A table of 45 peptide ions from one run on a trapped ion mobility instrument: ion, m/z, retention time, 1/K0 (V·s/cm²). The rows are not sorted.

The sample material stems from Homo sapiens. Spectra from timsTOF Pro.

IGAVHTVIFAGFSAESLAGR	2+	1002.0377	75.1	1.212
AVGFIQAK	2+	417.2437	34.4	0.783
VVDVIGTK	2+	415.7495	31.9	0.776
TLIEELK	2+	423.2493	45.5	0.800
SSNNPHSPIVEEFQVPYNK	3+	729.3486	56.2	0.907
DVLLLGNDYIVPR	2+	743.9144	82.8	1.080
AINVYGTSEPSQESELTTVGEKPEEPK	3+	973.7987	53.1	1.177
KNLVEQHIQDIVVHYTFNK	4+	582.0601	66.2	0.907
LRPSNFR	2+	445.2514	16.8	0.818
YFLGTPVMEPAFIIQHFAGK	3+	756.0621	101.0	0.947
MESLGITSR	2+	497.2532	37.0	0.840
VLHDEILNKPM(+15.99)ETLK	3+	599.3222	40.1	0.907
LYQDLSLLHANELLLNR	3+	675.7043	81.0	0.935
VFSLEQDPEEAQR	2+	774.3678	47.0	1.014
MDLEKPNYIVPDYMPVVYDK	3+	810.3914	79.8	0.950
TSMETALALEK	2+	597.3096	48.4	0.911
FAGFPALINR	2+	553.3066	69.2	0.863
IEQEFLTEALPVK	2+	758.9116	72.4	1.042
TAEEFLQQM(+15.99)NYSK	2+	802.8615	43.3	1.021
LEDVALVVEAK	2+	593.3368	56.9	0.945
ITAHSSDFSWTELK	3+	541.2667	53.6	0.812
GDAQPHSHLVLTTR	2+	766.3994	24.3	1.052
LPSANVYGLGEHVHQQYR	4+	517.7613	44.6	0.821
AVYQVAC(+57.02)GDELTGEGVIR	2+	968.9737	61.2	1.116
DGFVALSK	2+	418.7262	42.3	0.763
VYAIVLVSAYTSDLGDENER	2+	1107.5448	87.8	1.238
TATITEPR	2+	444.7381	21.7	0.802
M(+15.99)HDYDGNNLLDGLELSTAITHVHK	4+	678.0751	71.0	0.927
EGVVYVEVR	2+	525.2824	43.4	0.870
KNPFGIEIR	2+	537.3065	47.3	0.896
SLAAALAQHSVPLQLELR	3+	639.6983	76.2	0.941
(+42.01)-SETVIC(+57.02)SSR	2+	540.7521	37.4	0.886
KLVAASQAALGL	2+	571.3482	54.0	0.906
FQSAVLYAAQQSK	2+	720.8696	45.8	0.985
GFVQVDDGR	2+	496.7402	33.6	0.821
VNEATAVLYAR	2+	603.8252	44.1	0.922
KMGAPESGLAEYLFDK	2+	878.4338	67.9	1.107
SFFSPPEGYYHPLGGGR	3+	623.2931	63.2	0.866
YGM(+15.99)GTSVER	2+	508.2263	17.1	0.832
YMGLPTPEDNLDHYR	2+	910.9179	59.9	1.102
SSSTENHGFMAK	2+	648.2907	16.0	0.927
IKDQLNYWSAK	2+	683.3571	39.9	0.975
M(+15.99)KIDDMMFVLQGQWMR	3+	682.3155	87.2	0.867
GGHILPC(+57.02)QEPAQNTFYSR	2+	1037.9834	45.3	1.169
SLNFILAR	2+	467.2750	61.3	0.824